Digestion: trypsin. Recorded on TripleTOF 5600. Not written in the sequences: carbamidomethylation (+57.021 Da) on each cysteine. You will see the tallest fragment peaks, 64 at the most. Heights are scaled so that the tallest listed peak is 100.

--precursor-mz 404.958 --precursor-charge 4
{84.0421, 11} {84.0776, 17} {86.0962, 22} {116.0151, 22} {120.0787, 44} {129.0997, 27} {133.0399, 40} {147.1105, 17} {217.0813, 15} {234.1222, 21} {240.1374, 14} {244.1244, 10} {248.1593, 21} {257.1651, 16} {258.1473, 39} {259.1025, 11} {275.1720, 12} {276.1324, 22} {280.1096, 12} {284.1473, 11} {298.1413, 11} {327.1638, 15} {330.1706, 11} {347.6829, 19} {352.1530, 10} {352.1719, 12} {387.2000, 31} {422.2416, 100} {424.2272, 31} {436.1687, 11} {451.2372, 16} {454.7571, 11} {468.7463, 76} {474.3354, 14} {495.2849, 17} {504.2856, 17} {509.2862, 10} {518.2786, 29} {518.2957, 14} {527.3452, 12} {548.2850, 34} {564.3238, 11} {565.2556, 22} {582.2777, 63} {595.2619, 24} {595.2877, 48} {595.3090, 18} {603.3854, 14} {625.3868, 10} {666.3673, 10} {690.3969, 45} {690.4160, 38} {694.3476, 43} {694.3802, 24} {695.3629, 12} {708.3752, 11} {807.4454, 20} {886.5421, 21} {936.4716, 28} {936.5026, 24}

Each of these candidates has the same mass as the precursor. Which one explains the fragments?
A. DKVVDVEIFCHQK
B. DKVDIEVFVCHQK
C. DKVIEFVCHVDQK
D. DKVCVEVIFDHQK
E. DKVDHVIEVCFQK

E (DKVDHVIEVCFQK). Matched b and y ions: 3 for A, 4 for B, 3 for C, 3 for D and 14 for E.

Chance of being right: 99%
Labelled peaks: {"86.0962": "immonium L/I", "120.0787": "immonium F", "147.1105": "y1", "244.1244": "b2", "258.1473": "y2-NH3", "275.1720": "y2", "276.1324": "int. FQ", "298.1413": "b5 2+", "347.6829": "b6 2+", "387.2000": "y9 3+", "422.2416": "y3", "436.1687": "int. CFQ", "468.7463": "b8 2+", "518.2786": "b9 2+", "582.2777": "y4", "595.2877": "b5", "694.3476": "b6", "807.4454": "b7", "936.4716": "b8"}